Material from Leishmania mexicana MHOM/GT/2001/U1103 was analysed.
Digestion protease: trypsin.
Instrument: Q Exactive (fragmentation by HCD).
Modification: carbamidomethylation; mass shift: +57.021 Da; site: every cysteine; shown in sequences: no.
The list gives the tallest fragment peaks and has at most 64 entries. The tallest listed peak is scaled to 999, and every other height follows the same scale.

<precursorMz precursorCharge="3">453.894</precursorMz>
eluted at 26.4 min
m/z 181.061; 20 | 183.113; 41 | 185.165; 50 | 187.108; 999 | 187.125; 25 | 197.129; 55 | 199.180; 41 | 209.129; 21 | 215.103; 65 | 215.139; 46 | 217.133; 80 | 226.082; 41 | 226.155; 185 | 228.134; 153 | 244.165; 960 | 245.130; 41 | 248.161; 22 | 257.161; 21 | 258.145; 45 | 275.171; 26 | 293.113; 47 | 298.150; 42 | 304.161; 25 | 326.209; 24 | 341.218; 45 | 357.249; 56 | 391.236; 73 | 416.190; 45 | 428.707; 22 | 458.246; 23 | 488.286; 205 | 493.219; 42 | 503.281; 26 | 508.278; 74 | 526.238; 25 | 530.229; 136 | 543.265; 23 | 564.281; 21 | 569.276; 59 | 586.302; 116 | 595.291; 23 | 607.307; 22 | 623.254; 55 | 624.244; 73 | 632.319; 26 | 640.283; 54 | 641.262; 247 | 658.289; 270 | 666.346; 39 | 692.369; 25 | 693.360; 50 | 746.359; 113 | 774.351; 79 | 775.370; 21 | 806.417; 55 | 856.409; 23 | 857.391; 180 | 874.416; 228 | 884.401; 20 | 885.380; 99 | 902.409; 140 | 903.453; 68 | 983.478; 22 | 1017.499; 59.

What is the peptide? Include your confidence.
1) DVQNSGRDPFPK | 99%

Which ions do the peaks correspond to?
187.108 (a2); 215.103 (b2); 217.133 (internal PF-CO); 226.155 (y2-H2O); 228.134 (internal VQ); 244.165 (y2); 245.130 (internal PF); 391.236 (y3); 416.190 (internal SGRD); 488.286 (y4); 564.281 (y10-H2O(2+)); 903.453 (y8); 1017.499 (y9)

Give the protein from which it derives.
DM10 domain-containing protein (LMXM_27_0870, E9AYY9), residues 291 to 302.

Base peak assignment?
The ion a2 gives the peak at m/z 187.108; it corresponds to the first 2 residues (DV), charge 1+, minus CO.

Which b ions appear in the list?
b2.